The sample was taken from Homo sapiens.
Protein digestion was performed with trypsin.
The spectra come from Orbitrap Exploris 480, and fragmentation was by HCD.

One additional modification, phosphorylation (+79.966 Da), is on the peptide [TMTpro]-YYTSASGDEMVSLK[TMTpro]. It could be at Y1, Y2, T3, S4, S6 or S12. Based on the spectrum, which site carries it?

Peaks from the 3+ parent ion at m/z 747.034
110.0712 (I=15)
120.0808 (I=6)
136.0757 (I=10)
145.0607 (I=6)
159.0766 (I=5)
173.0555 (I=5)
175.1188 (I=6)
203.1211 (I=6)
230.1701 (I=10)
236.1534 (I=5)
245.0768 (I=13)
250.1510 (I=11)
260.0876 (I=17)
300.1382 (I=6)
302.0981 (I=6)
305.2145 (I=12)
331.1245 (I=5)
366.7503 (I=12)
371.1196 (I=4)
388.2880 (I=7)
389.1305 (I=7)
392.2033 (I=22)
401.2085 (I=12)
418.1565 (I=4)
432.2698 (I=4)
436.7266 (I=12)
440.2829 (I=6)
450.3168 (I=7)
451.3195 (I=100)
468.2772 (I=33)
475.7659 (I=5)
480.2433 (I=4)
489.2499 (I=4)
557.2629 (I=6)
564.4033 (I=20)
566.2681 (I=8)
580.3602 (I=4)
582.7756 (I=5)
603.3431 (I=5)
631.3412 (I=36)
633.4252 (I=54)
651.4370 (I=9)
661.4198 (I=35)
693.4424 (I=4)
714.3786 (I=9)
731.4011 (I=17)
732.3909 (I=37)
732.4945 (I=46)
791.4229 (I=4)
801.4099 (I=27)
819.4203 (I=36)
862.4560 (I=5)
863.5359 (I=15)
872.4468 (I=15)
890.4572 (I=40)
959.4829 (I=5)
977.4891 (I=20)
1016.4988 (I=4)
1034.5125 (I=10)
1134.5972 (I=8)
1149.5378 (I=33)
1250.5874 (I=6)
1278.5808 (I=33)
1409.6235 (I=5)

The modification lies on S12, hence [TMTpro]-YYTSASGDEMVS[Phospho]LK[TMTpro]. b6 at 977.4891, b8 at 1149.5378 and b9 at 1278.5808: consistent with S12, not with S6. The observation of b4 at 819.4203, b5 at 890.4572 and b9 at 1278.5808 is consistent with S12 and inconsistent with S4. Evidence: b3 at 732.3909, b4 at 819.4203 and b5 at 890.4572. Fits S12. Does not fit T3.

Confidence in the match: confident
Peak annotations: y1 at 451.3195 | y3-H3PO4 at 633.4252 | y4-H3PO4 at 732.4945 | b5 at 890.4572 | b3 at 732.3909 | b4 at 819.4203 | b2 at 631.3412 | b9 at 1278.5808 | b8 at 1149.5378 | b1 at 468.2772 | b4-H2O at 801.4099 | y2 at 564.4033 | b6 at 977.4891 | y3 at 731.4011 | SGD internal at 260.0876 | b5-H2O at 872.4468 | y5-H3PO4 at 863.5359 | DE internal at 245.0768 | tag ion at 305.2145 | y4-H3PO4++ at 366.7503 | b7 at 1034.5125 | Imm-Y at 136.0757 | p-H3PO4+++ at 714.3786 | SGDE internal at 389.1305 | SG internal at 145.0607 | a9 at 1250.5874 | GDE internal at 302.0981 | a1 at 440.2829 | ASGD internal at 331.1245 | GD internal at 173.0555 | SA internal at 159.0766 | a2 at 603.3431 | b6-H2O at 959.4829 | b10 at 1409.6235 | a4 at 791.4229 | b7-H2O at 1016.4988 | y5-H3PO4++ at 432.2698